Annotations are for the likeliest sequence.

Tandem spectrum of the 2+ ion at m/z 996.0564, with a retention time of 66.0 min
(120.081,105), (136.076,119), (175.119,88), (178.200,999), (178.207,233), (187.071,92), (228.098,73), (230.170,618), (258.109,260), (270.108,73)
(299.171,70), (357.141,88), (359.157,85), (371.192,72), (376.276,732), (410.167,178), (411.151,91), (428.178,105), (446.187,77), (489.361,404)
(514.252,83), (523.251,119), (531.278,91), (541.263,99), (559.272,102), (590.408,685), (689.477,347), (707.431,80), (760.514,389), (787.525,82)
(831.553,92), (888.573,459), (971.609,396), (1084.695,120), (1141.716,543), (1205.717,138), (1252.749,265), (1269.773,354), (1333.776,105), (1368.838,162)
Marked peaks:
376.276	y1 +K(+229.16)
489.361	y2 +L
590.408	y3 +T
689.477	y4 +V
760.514	y5 +A
831.553	y6 +A
888.573	y7 +G
1205.717	y10 +GLM(+15.99)
1333.776	y11 +Q
446.187	b5
559.272	b6 +L
971.609	y8-CH4SO
1084.695	y9-CH4SO
1141.716	y10-CH4SO
1269.773	y11-CH4SO
1368.838	y12-CH4SO
228.098	b3-H2O
357.141	b4-H2O
428.178	b5-H2O
541.263	b6-H2O
531.278	a6
187.071	internal GE
258.109	internal GEA
299.171	internal QGL
359.157	internal TGEA
371.192	internal GEAL
230.170	cleaved tag
Proposed peptide: STGEALVQGLM(+15.99)GAAVTLK(+229.16), 0.99
Modified residues: oxidation on M11 and a TMT 6/10/11-plex tag on K18
Elemental formula: C83[13C]4H152N21[15N]O28S
Calculated monoisotopic mass: 1990.0972 Da
Explained intensity: 73%
Taxon: Mus musculus
Measured neutral mass: 1990.098 Da
Order taken from the database: S1-A5, G9-M11

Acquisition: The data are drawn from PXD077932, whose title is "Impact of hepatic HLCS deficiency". Taxon: Mus musculus. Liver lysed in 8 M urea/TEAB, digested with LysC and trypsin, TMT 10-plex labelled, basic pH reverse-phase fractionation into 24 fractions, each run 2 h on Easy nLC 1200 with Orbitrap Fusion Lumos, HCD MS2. The sample: run type: fraction series; material: liver; genotype: Hlcs floxed; time: 24 h fasted; tmt mix: eGFP-injected control and iCre-injected Hlcs liver knockout; fraction: 5. Digestion was done with trypsin. The instrument in this experiment was Orbitrap Fusion Lumos; ions were fragmented by HCD.